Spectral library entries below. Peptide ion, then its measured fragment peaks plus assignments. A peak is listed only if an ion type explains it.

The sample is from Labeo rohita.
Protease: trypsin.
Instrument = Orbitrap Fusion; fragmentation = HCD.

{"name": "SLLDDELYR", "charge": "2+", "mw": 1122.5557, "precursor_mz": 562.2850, "peak_list": [[102.054,11,"immonium E"],[136.074,50,"immonium Y"],[158.091,15,"y1-NH3+"],[173.127,999,"a2+"],[175.118,122,"y1+"],[183.112,22,"b2-H2O+"],[199.179,49,"int(LL-CO)"],[201.122,407,"b2+"],[227.173,20,"int(LL)"],[229.116,68,"int(LD)"],[231.060,16,"int(DD)"],[245.076,15,"int(DE)"],[314.203,15,"b3+"],[321.154,22,"y2-NH3+"],[338.181,37,"y2+"],[360.100,22,"int(DDE)"],[451.263,53,"y3+"],[473.185,32,"int(LDDE)"],[580.305,146,"y4+"],[695.330,235,"y5+"],[810.356,574,"y6+"],[923.438,780,"y7+"]]}
Probability correct: 99%